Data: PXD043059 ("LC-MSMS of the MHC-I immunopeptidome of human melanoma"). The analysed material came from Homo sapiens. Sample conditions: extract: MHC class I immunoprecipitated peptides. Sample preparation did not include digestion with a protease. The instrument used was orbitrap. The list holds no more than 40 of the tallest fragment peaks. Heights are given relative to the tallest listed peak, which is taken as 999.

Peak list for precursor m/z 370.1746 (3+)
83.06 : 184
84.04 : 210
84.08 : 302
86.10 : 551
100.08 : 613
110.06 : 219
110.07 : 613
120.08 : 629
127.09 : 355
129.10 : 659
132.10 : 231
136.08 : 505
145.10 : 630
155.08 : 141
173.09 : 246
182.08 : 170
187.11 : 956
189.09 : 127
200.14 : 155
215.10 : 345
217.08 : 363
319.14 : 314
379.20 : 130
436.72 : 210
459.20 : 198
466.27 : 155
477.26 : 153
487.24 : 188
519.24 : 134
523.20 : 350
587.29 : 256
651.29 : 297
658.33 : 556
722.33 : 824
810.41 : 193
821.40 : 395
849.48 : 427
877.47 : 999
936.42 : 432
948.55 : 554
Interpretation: ATDVAKGM[+15.9949]HY
Certainty: confident, 99%
Modified residues: oxidation on M8; Elemental formula: C47H73N13O16S; Mass error: +0.1 ppm; Intensity explained: 44%; Cleavages seen: 8 of 9; From protein: Mitogen-activated protein kinase kinase kinase 20 (MAP3K20, Q9NYL2); Residues: 111-120
Ions assigned: 84.08 = K-NH3 immonium, 110.07 = H immonium, 136.08 = Y immonium, 145.10 = a2, 155.08 = b2-H2O, 173.09 = b2, 182.08 = y1, 319.14 = y2, 459.20 = y4-CH4SO, 487.24 = y9-CH4SO++, 519.24 = y9++, 523.20 = y4, 587.29 = y5-CH4SO, 651.29 = y5, 658.33 = y6-CH4SO, 722.33 = y6, 821.40 = y7, 936.42 = y8